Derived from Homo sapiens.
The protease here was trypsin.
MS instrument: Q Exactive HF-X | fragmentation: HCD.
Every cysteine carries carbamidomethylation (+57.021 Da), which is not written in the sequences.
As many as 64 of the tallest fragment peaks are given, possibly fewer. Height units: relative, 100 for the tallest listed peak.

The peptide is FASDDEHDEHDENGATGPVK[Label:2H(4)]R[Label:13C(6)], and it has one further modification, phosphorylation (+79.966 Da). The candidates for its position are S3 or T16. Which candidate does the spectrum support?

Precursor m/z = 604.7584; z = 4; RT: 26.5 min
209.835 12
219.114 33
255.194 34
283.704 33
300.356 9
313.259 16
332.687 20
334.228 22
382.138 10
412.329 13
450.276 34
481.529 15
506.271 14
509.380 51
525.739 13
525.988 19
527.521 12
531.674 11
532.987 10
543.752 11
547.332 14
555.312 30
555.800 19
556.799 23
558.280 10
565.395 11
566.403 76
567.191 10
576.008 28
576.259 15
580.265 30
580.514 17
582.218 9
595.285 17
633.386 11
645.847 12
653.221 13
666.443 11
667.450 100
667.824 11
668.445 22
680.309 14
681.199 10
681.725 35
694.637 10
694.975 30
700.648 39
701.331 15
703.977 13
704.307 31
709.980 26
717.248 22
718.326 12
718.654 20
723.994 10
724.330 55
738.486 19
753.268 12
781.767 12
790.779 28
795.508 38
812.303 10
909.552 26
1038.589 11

With the modification on S3 there is a fit to y6 at 667.450, y8 at 795.508 and y9 at 909.552; with it on T16 there is not. The site is S3, and the peptide is written FAS[Phospho]DDEHDEHDENGATGPVK[Label:2H(4)]R[Label:13C(6)].

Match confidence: secure
Assignments: 313.259 = y2, 412.329 = y3, 509.380 = y4, 255.194 = y4^2, 566.403 = y5, 283.704 = y5^2, 667.450 = y6, 334.228 = y6^2, 738.486 = y7, 795.508 = y8, 909.552 = y9, 1038.589 = y10, 645.847 = y12^2, 219.114 = b2, 790.779 = b14-H3PO4^2, 580.265 = precursor-H3PO4^4, 382.138 = internal DEH, 580.514 = precursor-H3PO4^4+i